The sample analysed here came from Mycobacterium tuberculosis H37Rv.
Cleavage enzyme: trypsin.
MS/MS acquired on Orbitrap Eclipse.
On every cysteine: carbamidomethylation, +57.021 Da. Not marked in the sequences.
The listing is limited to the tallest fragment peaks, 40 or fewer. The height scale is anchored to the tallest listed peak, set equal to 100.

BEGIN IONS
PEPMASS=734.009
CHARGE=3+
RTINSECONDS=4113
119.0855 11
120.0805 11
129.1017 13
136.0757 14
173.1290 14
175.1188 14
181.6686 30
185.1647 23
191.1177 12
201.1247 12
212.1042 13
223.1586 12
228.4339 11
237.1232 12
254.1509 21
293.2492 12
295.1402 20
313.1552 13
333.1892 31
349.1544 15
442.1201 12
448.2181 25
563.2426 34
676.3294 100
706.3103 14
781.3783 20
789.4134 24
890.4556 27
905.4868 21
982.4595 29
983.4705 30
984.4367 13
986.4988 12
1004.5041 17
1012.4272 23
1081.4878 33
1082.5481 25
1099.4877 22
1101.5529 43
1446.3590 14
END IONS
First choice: LVVCHGDACSPNTILDDTGR (99%)
Mods: only the fixed ones
Molecular formula: C89H146N28O33S2
Monoisotopic mass: 2199.0049 Da
Explained intensity: 54%
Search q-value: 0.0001
Observed mass: 2199.005 Da
Stretches of unproven order: L1-D7, A8-C9, T18-G19
Peak labels: y1 at 175.1188, a2 at 185.1647, int. PN at 212.1042, y3 at 333.1892, y4 at 448.2181, y5 at 563.2426, y6 at 676.3294, b13²⁺ at 706.3103, b7 at 781.3783, y7 at 789.4134, y8 at 890.4556, a9 at 984.4367, y9-H2O at 986.4988, y9 at 1004.5041, b9 at 1012.4272, b10 at 1099.4877, y10 at 1101.5529